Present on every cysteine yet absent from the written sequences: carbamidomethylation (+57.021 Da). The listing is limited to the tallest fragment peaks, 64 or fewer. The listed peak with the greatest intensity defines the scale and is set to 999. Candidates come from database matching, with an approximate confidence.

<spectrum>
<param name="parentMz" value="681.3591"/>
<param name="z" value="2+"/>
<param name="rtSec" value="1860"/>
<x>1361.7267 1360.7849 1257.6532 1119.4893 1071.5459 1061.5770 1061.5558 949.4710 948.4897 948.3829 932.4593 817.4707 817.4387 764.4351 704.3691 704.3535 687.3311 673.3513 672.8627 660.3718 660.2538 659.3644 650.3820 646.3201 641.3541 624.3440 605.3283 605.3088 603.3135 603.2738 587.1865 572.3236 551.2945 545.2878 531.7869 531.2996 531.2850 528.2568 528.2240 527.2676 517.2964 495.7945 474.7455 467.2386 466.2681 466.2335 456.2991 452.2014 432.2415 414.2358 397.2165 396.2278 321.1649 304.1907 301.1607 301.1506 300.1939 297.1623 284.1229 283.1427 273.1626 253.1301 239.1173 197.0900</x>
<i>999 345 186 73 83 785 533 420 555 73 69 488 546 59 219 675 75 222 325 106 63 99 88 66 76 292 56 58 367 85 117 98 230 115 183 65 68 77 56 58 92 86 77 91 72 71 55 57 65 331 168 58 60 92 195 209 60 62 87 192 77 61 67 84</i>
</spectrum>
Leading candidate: NSVLMITHYQR 99%
Modifications: none
Calculated mass: 1360.6922 Da
Share of listed intensity explained: 40%
Backbone bonds with an ion: 7 of 10
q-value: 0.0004
Order not shown by the fragments: S2-V3, Y9-R11
Assigned peaks:
273.1626,a3
283.1427,b3-H2O
284.1229,b3-NH3
300.1939,int. SVL
301.1506,b3
396.2278,b4-H2O
397.2165,b4-NH3
414.2358,b4
466.2335,y3
474.7455,y7 2+
527.2676,b5-H2O
528.2568,b5-NH3
531.2850,y8 2+
545.2878,b5
603.3135,y4
624.3440,y10 2+
687.3311,y5-NH3
704.3535,y5
817.4387,y6
948.4897,y7
1061.5558,y8

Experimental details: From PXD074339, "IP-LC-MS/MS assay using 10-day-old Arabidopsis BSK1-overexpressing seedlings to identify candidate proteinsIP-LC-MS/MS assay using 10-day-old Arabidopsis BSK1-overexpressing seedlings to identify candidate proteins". Sampled organism(s): Arabidopsis thaliana. Proteolysis was carried out with trypsin. Instrument: timsTOF Pro (fragmentation by CID).